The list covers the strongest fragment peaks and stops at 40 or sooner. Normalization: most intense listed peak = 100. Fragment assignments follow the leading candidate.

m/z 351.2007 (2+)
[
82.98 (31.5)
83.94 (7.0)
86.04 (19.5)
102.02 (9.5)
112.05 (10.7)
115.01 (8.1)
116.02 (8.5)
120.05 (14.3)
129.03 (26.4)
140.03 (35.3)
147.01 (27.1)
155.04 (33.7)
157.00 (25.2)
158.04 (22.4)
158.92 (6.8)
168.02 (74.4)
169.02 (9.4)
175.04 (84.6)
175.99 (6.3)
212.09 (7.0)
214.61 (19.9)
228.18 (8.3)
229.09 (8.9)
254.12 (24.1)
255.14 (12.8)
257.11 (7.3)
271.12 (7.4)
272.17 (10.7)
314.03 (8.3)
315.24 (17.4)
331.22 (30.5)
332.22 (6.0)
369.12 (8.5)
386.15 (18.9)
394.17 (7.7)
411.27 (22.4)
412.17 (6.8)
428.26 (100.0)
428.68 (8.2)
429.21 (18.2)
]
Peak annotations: 147.01: a2, 175.04: b2 or y1, 214.61: y4^2+, 331.22: y3, 411.27: y4-17, 412.17: y4-17 13C, 428.26: y4
Match: SSVPGVR
Confidence: 75%
Runners-up: none found
Observed mass: 700.387 Da

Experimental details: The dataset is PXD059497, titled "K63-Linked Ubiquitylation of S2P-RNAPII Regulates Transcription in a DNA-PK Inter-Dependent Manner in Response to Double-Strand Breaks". Taxonomy: Homo sapiens. Experimental condition: strain: U2OS; material: cell lysate immunoprecipitate; treatment: untreated control; antibody: control IgG; extract: immunoprecipitation, on-bead digestion. Protease for the digest: trypsin. Instrument = Orbitrap Fusion Lumos; fragmentation = HCD. Fragment m/z values are accurate only to about 0.5.